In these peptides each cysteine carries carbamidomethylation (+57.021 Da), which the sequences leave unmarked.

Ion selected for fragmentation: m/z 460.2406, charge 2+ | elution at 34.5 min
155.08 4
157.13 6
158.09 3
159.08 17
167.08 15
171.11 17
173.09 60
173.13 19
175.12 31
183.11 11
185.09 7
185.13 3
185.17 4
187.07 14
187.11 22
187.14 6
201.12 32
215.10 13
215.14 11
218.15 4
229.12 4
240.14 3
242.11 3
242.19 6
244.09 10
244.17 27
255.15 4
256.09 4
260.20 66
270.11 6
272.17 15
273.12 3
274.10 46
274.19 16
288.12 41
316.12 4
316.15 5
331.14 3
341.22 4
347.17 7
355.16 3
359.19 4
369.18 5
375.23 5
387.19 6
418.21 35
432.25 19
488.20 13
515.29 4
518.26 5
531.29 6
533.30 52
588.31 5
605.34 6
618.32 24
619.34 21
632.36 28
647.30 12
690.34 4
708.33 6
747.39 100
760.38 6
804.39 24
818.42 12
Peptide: TADVTGDLK
Estimated confidence: near certain, 99%
Formula: C38H66N10O16 | Error: +0.9 ppm | Observed mass: 918.467 Da
Annotated peaks: {"b2-H2O": 155.08, "TG internal": 159.08, "b2": 173.09, "VT-CO internal": 173.13, "VT-H2O internal": 183.11, "AD internal": 187.07, "DV-CO internal": 187.11, "VT internal": 201.12, "DV internal": 215.10, "DL internal": 229.12, "y2-H2O": 242.19, "TGD-H2O internal": 256.09, "y2": 260.20, "b3-H2O": 270.11, "TGD internal": 274.10, "b3": 288.12, "DVT internal": 316.15, "a4": 359.19, "b4-H2O": 369.18, "y3": 375.23, "b4": 387.19, "y4": 432.25, "y5-H2O": 515.29, "y5": 533.30, "y6": 632.36, "y7": 747.39, "y8": 818.42}

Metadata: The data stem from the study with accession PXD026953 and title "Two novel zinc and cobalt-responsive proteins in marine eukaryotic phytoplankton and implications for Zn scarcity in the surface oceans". Experimental condition: organism: Thalassiosira pseudonana; strain: CCMP1335; material: whole cells; treatment: cobalt added (no zinc); time: log phase; medium: EDTA-buffered trace metal seawater medium. Proteins were subjected to digestion with trypsin. Measured on Q Exactive.